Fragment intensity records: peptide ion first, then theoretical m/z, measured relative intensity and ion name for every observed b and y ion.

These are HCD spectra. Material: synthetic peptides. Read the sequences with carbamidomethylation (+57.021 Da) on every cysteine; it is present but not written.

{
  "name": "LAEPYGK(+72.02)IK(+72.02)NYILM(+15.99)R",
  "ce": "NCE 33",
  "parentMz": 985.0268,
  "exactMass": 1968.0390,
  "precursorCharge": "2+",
  "peak_list": [[175.12, 568, "y1"], [185.13, 671, "b2"], [314.17, 100, "b3"], [322.15, 218, "y2"], [411.22, 119, "b4"], [435.24, 435, "y3"], [548.32, 192, "y4"], [574.29, 83, "b5"], [711.39, 254, "y5"], [825.43, 583, "y6"], [828.44, 592, "y12 2+"], [944.51, 147, "b8"], [1025.54, 999, "y7"], [1138.63, 846, "y8"], [1338.74, 115, "y9"], [1395.77, 680, "y10"], [1558.83, 294, "y11"], [1655.88, 283, "y12"]]
}

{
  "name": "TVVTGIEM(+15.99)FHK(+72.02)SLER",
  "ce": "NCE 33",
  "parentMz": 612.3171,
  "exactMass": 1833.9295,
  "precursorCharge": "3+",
  "peak_list": [[175.12, 729, "y1"], [201.12, 999, "b2"], [300.19, 206, "b3"], [304.16, 62, "y2"], [417.25, 89, "y3"], [421.23, 39, "y6 2+"], [494.76, 39, "y7 2+"], [504.28, 293, "y4"], [568.28, 139, "y8 2+"], [632.80, 154, "y9 2+"], [689.35, 79, "y10 2+"], [700.39, 98, "b7"], [704.39, 327, "y5"], [717.86, 267, "y11 2+"], [768.38, 397, "y12 2+"], [817.91, 251, "y13 2+"], [841.45, 389, "y6"], [988.52, 286, "y7"], [1135.56, 94, "y8"], [1264.60, 89, "y9"]]
}

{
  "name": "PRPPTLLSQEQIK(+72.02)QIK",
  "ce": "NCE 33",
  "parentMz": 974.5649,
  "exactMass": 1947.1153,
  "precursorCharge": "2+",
  "peak_list": [[147.11, 316, "y1"], [254.16, 999, "b2"], [260.20, 364, "y2"], [388.26, 237, "y3"], [549.31, 62, "b5"], [560.31, 196, "b10 2+"], [588.37, 585, "y4"], [624.34, 585, "b11 2+"], [662.40, 68, "b6"], [680.88, 178, "b12 2+"], [701.46, 107, "y5"], [775.48, 239, "b7"], [780.94, 262, "b13 2+"], [829.51, 57, "y6"], [844.97, 570, "b14 2+"], [847.99, 215, "y14 2+"], [901.51, 260, "b15 2+"], [990.57, 127, "b9"], [1119.62, 369, "b10"], [1173.65, 97, "y9"], [1247.67, 454, "b11"], [1286.73, 47, "y10"], [1360.76, 682, "b12"], [1560.87, 456, "b13"], [1688.93, 184, "b14"], [1694.97, 336, "y14"], [1802.02, 49, "b15"]]
}

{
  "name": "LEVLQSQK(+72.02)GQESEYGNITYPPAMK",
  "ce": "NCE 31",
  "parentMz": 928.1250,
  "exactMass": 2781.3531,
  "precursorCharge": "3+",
  "peak_list": [[147.11, 166, "y1"], [243.13, 270, "b2"], [278.15, 13, "y2"], [342.20, 227, "b3"], [349.19, 12, "y3"], [404.21, 29, "y7 2+"], [446.24, 94, "y4"], [455.29, 62, "b4"], [543.30, 999, "y5"], [692.33, 39, "y12 2+"], [706.36, 174, "y6"], [798.44, 17, "b7"], [800.37, 5, "y14 2+"], [807.41, 167, "y7"], [846.41, 6, "b14 2+"], [920.49, 111, "y8"], [998.55, 6, "b8"], [1055.57, 26, "b9"], [1091.56, 44, "y10"], [1100.52, 3, "y19 2+"], [1120.54, 40, "b19 2+"], [1183.63, 4, "b10"], [1254.62, 59, "y11"], [1383.66, 3, "y12"], [1470.69, 7, "y13"], [1528.75, 20, "b13"], [1599.74, 6, "y14"]]
}

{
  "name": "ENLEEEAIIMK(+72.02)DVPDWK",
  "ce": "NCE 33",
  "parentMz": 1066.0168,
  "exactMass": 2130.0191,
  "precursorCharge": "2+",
  "peak_list": [[147.11, 30, "y1"], [244.09, 277, "b2"], [333.19, 465, "y2"], [357.18, 132, "b3"], [448.22, 59, "y3"], [486.22, 65, "b4"], [545.27, 999, "y4"], [615.26, 40, "b5"], [644.34, 201, "y5"], [744.30, 35, "b6"], [759.37, 107, "y6"], [815.34, 102, "b7"], [928.43, 51, "b8"], [959.48, 112, "y7"], [1041.51, 17, "b9"], [1090.52, 176, "y8"], [1203.61, 193, "y9"], [1316.69, 100, "y10"], [1387.73, 76, "y11"], [1516.77, 27, "y12"], [1645.81, 19, "y13"]]
}

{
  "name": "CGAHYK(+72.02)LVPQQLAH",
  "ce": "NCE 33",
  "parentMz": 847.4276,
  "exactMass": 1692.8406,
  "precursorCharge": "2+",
  "peak_list": [[156.08, 999, "y1"], [227.11, 425, "y2"], [340.20, 128, "y3"], [468.26, 66, "y4"], [596.32, 22, "y5"], [693.37, 670, "y6"], [703.38, 84, "y11 2+"], [792.44, 138, "y7"], [905.52, 78, "y8"], [1105.64, 111, "y9"], [1268.70, 100, "y10"]]
}